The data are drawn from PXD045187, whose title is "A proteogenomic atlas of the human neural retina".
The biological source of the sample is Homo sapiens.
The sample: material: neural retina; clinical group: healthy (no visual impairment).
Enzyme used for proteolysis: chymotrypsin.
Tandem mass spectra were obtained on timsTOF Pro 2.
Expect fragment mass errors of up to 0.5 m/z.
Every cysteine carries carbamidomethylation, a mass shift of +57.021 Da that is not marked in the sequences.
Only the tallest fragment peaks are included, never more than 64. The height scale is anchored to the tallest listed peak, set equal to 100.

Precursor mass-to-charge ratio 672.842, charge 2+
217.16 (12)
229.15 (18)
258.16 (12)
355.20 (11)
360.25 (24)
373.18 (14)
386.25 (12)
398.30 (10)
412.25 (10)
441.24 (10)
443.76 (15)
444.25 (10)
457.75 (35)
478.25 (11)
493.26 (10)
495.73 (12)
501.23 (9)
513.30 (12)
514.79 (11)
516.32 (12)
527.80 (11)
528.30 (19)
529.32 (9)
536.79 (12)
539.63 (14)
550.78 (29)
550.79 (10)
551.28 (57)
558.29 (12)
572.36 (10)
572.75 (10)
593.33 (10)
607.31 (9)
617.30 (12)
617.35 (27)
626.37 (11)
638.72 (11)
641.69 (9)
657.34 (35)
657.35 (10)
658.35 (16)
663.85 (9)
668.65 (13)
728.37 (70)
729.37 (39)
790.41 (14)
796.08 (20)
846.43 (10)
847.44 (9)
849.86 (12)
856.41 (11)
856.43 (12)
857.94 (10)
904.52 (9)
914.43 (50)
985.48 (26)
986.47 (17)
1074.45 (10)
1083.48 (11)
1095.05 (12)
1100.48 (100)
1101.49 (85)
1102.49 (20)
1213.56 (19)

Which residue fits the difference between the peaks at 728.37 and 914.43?
A difference of 186.06 is observed; it matches tryptophan (W), residue mass 186.08.

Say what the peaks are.
360.25 [y3] | 617.35 [y5] | 528.30 [b5] | 657.34 [b6] | 728.37 [b7] | 914.43 [b8] | 457.75 [b8 2+] | 985.48 [b9] | 1100.48 [b10] | 1213.56 [b11] | 1083.48 [b10-NH3] | 386.25 [a4] | 663.85 [precursor-H2O 2+] | 529.32 [b5 13C] | 729.37 [b7 13C] | 986.47 [b9 13C]

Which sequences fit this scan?
* KDGLNEAWADLL (confidence 99%)

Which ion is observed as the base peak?
It is b10 at m/z 1100.48: the first 10 residues (KDGLNEAWAD), charge 1+.

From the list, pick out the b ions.
b5, b6, b7, b8, b9, b10 and b11.

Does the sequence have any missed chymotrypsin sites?
Yes: after L4, W8 and L11 (3 in all).

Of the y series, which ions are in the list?
y3 and y5.